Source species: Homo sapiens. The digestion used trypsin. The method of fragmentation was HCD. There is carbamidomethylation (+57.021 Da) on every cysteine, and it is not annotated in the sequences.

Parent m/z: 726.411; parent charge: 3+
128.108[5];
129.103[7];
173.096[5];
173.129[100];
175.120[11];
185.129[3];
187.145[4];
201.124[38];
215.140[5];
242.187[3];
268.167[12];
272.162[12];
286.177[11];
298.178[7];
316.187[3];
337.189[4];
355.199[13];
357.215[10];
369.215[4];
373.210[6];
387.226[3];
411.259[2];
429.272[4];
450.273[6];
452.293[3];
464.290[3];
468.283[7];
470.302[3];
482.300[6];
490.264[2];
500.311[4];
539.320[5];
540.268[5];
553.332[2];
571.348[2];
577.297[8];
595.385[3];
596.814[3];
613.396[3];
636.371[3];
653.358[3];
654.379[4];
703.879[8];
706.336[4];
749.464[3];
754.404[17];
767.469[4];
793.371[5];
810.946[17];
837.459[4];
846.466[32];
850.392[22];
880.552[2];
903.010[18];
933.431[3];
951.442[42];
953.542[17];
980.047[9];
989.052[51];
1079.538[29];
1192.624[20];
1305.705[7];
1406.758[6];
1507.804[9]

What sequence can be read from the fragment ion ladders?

The neutral mass is 2176.211 Da for the 3+ precursor at m/z 726.411.

y ions in order from the C-terminus, measured from water plus a proton (19.018):
y1 175.120: +156.102 = R
y? 490.264: +315.144 = a stretch of undetermined residues
y? 577.297: +87.033 = S
y? 706.336: +129.039 = E
y? 793.371: +87.035 = S
y? 850.392: +57.021 = G
y? 951.442: +101.050 = T
y? 1079.538: +128.096 = K
y? 1192.624: +113.086 = L/I
y? 1305.705: +113.081 = L/I
y? 1406.758: +101.053 = T
y? 1507.804: +101.046 = T
From the final y ion to the full peptide (MH+): 669.41 = a stretch of undetermined residues

The b series goes from the N-terminus, and its starting value is a proton (1.007):
b2 201.124: +200.117 = a gap that could be L/I + S, or T + V
b3 272.162: +71.038 = A
b4 373.210: +101.048 = T

b 373.210 plus y 1507.804 differs from the neutral mass plus two protons by 297.21 = a stretch of undetermined residues

These singly charged ions give only part of the sequence: <200.117>AT<297.21>TTLLKTGSES<315.144>R. Each L may be isoleucine.

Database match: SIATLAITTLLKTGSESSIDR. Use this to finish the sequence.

200.117 Da is SI, whose residues add up to 200.116.
297.21 Da is LAI, whose residues add up to 297.205.
315.144 Da is SID, whose residues add up to 315.143.
Calculated mass 2176.195 Da; observed 2176.211 Da.

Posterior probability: 0.99
Labelled peaks:
a2: 173.129
y1: 175.120
int IA: 185.129
int TL-CO: 187.145
b2: 201.124
int TL: 215.140
int LK: 242.187
int IAT-H2O: 268.167
b3: 272.162
int IAT: 286.177
int ITT-H2O: 298.178
int ITT: 316.187
b4-H2O: 355.199
int ATLA: 357.215
b4: 373.210
int AITT: 387.226
int ITTL: 429.272
b5-H2O: 468.283
y4: 490.264
b6-H2O: 539.320
y10^2+: 540.268
y5: 577.297
y11^2+: 596.814
y12^2+: 653.358
y13^2+: 703.879
y6: 706.336
y14^2+: 754.404
y7: 793.371
y15^2+: 810.946
y16-H2O^2+: 837.459
y16^2+: 846.466
y8: 850.392
y17^2+: 903.010
y9-H2O: 933.431
y9: 951.442
y19-H2O^2+: 980.047
y19^2+: 989.052
y10: 1079.538
y11: 1192.624
y12: 1305.705
y13: 1406.758
y14: 1507.804